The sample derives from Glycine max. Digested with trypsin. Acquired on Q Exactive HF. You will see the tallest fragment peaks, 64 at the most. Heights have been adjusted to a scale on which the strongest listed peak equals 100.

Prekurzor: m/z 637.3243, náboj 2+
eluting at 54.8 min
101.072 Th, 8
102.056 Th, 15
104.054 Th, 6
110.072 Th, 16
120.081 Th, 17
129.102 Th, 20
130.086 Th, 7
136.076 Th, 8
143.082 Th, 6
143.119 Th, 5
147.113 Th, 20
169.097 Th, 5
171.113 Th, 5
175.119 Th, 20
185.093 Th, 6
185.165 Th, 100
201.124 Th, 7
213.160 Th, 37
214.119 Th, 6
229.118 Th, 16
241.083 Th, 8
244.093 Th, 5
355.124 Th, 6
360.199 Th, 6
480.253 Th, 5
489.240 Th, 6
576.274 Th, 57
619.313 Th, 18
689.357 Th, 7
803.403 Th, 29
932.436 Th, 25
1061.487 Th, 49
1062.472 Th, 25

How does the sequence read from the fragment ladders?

Precursor m/z 637.3243 at 2+ works out to 1272.634 Da neutral mass.

y ions in order from the C-terminus, measured from water plus a proton (19.018):
y1 175.119: +156.101 = R
y3 360.199: +185.080 = possibly A + N, or G + Q
y4 489.240: +129.041 = E
y5 576.274: +87.034 = S
y6 689.357: +113.083 = L/I
y7 803.403: +114.046 = N
y8 932.436: +129.033 = E
y9 1061.487: +129.051 = E
Beyond the last y ion, up to the whole peptide (MH+): 212.15 = possibly L/I + V

The steps fix <gap 212.15>EENLSE<gap 185.080>R, where a mass stands for residues that they leave open. Each L may be isoleucine.

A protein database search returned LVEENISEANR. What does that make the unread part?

- LV: calculated 212.152, observed 212.15
- AN: calculated 185.080, observed 185.080
Its calculated mass is 1272.631 Da, and the precursor gives 1272.634.

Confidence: 0.99
Assigned peaks: 175.119 y1 | 360.199 y3 | 489.240 y4 | 576.274 y5 | 689.357 y6 | 803.403 y7 | 932.436 y8 | 1061.487 y9 | 213.160 b2 | 185.165 a2 | 201.124 int IS | 229.118 int VE | 244.093 int EN | 102.056 immonium E